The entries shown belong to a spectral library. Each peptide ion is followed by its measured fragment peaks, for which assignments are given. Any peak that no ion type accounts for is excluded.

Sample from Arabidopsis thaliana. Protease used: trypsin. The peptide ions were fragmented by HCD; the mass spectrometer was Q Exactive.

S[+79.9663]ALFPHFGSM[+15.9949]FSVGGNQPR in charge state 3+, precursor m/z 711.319
254.150 31% (b3-H3PO4)
352.127 32% (b3)
364.195 9% (y7++)
571.297 11% (y5)
628.316 100% (y6)
727.385 34% (y7)
768.857 13% (y14++)
814.415 22% (y8)
817.383 22% (y15++)
817.879 27% (b16-H3PO4++)
890.916 20% (y16++)
961.488 10% (y9)
Confidence in the match: 99%

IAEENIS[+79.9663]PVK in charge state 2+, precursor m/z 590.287
129.102 9% (y1-H2O)
130.086 8% (y1-NH3)
147.113 25% (y1)
157.134 81% (a2)
173.092 7% (int(AE-CO))
185.129 100% (b2)
201.087 12% (int(AE))
314.171 16% (b3)
343.234 22% (y3)
412.256 15% (y4-H3PO4)
498.227 10% (y8++)
510.232 28% (y4)
525.340 11% (y5-H3PO4)
533.744 7% (y9++)
541.299 35% (precursor-H3PO4++)
623.315 8% (y5)
639.382 11% (y6-H3PO4)
737.360 23% (y6)
768.425 17% (y7-H3PO4)
848.392 13% (y7-H2O)
866.402 25% (y7)
897.468 49% (y8-H3PO4)
968.505 37% (y9-H3PO4)
977.433 32% (y8-H2O)
995.444 72% (y8)
1066.482 78% (y9)
Confidence in the match: 99%

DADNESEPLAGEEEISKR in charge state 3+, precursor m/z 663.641
159.076 62% (a2)
175.119 12% (y1)
187.071 47% (b2)
189.087 8% (int(ES-CO))
217.082 17% (int(ES))
230.078 9% (int(DN))
244.093 10% (int(NE))
302.098 19% (b3)
359.120 12% (int(DNE))
474.244 8% (y8++)
509.762 11% (y9++)
528.158 8% (b5-NH3)
545.183 22% (b5)
614.832 100% (y11++)
657.964 12% (precursor-NH3+++)
670.346 16% (y12-H2O++)
679.351 22% (y12++)
722.867 89% (y13++)
778.385 12% (y14-H2O++)
787.391 31% (y14++)
844.409 29% (y15++)
890.460 8% (y7)
893.411 20% (y16-NH3++)
901.925 38% (y16++)
947.478 36% (y8)
1018.516 27% (y9)
1228.653 35% (y11)
Confidence in the match: 99%

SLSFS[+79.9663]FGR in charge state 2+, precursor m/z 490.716
120.081 8% (immonium F)
173.128 100% (a2)
175.119 3% (y1)
201.123 38% (b2)
232.140 3% (y2)
270.144 3% (b3-H2O)
341.669 4% (y6-H3PO4++)
347.143 3% (y5++)
379.209 7% (y3)
390.658 6% (y6++)
448.231 7% (y4-H3PO4)
481.710 7% (precursor-H2O++)
546.207 7% (y4)
595.299 16% (y5-H3PO4)
682.330 64% (y6-H3PO4)
693.278 4% (y5)
780.307 36% (y6)
Confidence in the match: 99%